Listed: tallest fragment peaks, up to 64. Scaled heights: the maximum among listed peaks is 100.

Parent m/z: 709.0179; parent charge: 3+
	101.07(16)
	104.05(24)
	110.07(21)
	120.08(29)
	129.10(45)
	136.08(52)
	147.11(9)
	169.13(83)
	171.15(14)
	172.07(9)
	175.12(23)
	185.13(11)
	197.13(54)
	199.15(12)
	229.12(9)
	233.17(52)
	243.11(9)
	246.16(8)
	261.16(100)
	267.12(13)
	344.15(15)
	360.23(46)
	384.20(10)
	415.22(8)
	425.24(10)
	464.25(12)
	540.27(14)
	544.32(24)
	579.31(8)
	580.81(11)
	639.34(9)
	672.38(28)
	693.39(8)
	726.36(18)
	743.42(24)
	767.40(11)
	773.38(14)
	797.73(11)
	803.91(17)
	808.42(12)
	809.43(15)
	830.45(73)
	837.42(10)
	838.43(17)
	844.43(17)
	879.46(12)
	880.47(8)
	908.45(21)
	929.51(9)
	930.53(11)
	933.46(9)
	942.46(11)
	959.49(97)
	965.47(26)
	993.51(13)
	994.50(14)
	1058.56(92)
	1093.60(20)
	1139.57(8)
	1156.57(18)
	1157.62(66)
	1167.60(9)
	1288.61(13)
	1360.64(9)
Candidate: unidentified
Observed mass: 2124.032 Da

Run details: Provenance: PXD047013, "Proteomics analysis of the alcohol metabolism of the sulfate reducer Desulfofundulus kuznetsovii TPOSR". The specimen is from Desulfofundulus sp. TPOSR. Recorded for this sample: strain: TPOSR (DSM 110707); genome: GCF_011393055.1; material: cells; treatment: lactate (20 mM) as electron donor; time: mid-exponential phase. Digestion enzyme: trypsin. The instrument was Orbitrap Exploris 480, and the fragmentation method was HCD.